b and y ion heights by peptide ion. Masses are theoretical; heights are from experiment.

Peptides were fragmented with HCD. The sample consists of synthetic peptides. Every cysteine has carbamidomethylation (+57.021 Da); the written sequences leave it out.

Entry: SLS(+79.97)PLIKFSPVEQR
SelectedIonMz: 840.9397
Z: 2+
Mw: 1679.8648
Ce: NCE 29
# m/z	Intensität [%]	Zuordnung
657.382	100	y11++
990.537	31	y8
862.442	23	y7
715.373	12	y6
1103.621	11	y9
303.178	9	y2
1313.758	8	y11
628.341	6	y5
740.882	6	y12++
175.119	5	y1
552.314	5	y9++
578.259	4	b5
691.343	3	b6
1216.705	3	y10
201.123	2	b2
368.122	2	b3
966.506	1	b8

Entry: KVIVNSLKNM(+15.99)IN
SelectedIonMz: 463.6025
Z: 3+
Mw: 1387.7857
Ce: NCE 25
# m/z	Intensität [%]	Zuordnung
133.061	100	y1
572.331	75	b10++
498.814	27	b9++
628.873	23	b11++
635.318	22	y5
440.323	17	b4
641.398	17	b6
341.255	13	b3
754.482	10	b7
441.792	6	b8++
554.366	6	b5
246.145	5	y2
882.577	5	b8
228.171	4	b2
321.203	3	b6++
748.402	3	y6
835.434	3	y7
277.687	1	b5++
507.223	1	y4

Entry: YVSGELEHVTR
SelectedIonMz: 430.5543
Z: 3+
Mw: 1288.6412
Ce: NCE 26
# m/z	Intensität [%]	Zuordnung
514.262	100	y9++
641.337	13	y5
512.294	11	y4
563.796	11	y10++
470.746	10	y8++
263.139	9	b2
754.421	7	y6
377.714	6	y6++
375.235	5	y3
276.167	4	y2
442.235	4	y7++
175.119	2	y1
256.651	2	y4++

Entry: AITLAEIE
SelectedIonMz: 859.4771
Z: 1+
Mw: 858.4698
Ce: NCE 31
# m/z	Intensität [%]	Zuordnung
286.176	100	b3
599.340	51	b6
399.260	45	b4
470.297	41	b5
185.128	27	b2
261.145	24	y2
148.060	21	y1

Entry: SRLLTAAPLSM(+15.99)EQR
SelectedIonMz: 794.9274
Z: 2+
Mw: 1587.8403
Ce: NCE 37
# m/z	Intensität [%]	Zuordnung
303.178	100	y2
713.430	80	b7
175.119	61	y1
244.140	35	b2
923.567	28	b9
642.393	19	b6
1010.599	18	b10
357.224	15	b3
876.424	13	y7
432.220	11	y3
470.309	9	b4
1018.499	9	y9
1119.546	9	y10
405.745	8	b8++
571.356	4	b5

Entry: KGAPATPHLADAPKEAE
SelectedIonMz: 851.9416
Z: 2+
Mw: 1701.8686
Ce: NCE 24
# m/z	Intensität [%]	Zuordnung
778.415	100	b16++
742.896	79	b15++
644.325	45	y6
573.288	42	y5
1059.558	39	b11
678.375	38	b14++
1130.595	38	b12
787.894	37	y16++
526.298	27	b6
1177.585	27	y11
723.865	22	y14++
759.383	18	y15++
830.389	16	y8
257.161	14	b3
873.494	13	b9
565.801	7	b12++
944.531	7	b10
425.251	6	b5
614.328	6	b13++
760.410	6	b8
943.473	6	y9
476.235	5	y4
1446.722	4	y14
1278.632	3	y12
148.060	2	y1

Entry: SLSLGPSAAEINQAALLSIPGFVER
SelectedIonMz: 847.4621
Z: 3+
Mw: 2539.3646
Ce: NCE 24
# m/z	Intensität [%]	Zuordnung
704.373	100	y6
904.489	42	y8
1017.573	18	y9
817.457	16	y7
1410.722	8	b15
352.690	6	y6++
1130.657	6	y10
458.261	5	b5
1026.547	5	b11
1201.694	5	y11
713.383	4	b8
784.420	4	b9
913.463	4	b10
201.123	3	b2
288.155	3	b3
1042.063	3	y20++
175.119	2	y1
401.239	2	b4
607.320	2	y5
1070.573	2	y21++
1339.685	2	b14
1523.806	2	b16
403.230	1	y3
409.232	1	y7++
642.346	1	b7
1140.589	1	b12
1268.648	1	b13

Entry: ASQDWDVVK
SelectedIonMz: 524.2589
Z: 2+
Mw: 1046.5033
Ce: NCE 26
# m/z	Intensität [%]	Zuordnung
761.383	100	y6
889.441	48	y7
445.224	35	y7++
646.356	35	y5
488.740	31	y8++
159.076	30	b2
147.113	24	y1
246.181	22	y2
460.277	19	y4
345.250	11	y3
976.473	11	y8
402.162	7	b4
287.135	3	b3
323.682	3	y5++
802.337	3	b7
588.241	2	b5
901.405	2	b8